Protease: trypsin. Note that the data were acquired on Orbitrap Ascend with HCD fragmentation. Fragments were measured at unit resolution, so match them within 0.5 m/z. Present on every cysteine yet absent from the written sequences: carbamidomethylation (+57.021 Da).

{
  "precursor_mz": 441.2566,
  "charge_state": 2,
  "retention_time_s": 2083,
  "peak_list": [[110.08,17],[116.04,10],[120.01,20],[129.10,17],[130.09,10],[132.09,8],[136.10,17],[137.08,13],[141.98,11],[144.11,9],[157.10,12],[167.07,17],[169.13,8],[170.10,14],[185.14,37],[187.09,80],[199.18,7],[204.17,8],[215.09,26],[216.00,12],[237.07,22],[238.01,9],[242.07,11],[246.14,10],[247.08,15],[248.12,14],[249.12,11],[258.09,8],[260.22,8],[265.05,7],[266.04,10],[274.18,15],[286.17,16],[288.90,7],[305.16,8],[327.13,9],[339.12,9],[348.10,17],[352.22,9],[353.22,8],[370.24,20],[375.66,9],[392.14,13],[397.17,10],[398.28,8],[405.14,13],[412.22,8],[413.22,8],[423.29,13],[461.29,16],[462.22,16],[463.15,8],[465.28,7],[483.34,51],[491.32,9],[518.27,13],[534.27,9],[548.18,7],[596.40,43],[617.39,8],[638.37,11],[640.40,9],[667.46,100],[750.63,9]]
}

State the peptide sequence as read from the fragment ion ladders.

The neutral mass is 880.499 Da for the 2+ precursor at m/z 441.2566.

y series, reading in from the C-terminus, initial value water plus a proton (19.018):
y(n) 185.14: +166.12 = a gap, left open
y(n) 242.07: +56.93 = G
y(n) 370.24: +128.17 = K/Q
y(n) 483.34: +113.10 = L/I
y(n) 596.40: +113.06 = L/I
y(n) 667.46: +71.06 = A
Difference between MH+ and the last y ion: 214.05 = maybe D + V, or L/I + T; order not shown

b ions: N-terminus first, starting mass one proton (1.007):
b2 215.09: +214.08 = maybe D + V, or L/I + T; order not shown
b3 286.17: +71.08 = A
b(n) 640.40: +354.23 = a gap, left open
Taking water and the last b ion from MH+ leaves 223.10 = a gap, left open

What the steps support is <gap 214.08>ALL(K/Q)G<gap 166.12>; they leave the rest open. I and L are not distinguished.

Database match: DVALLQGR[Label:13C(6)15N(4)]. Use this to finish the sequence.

DV accounts for the 214.08 gap (calc. 214.095).
R[Label:13C(6)15N(4)] accounts for the 166.12 gap (calc. 166.109).
Its calculated mass is 880.501 Da, and the precursor gives 880.499.

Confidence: 99%
Peak annotations: {"185.14": "y1+", "187.09": "a2+", "215.09": "b2+", "242.07": "y2+", "258.09": "a3+", "286.17": "b3+", "352.22": "y3-H2O+", "370.24": "y3+", "465.28": "y4-H2O+", "483.34": "y4+", "596.40": "y5+", "640.40": "b6+", "667.46": "y6+"}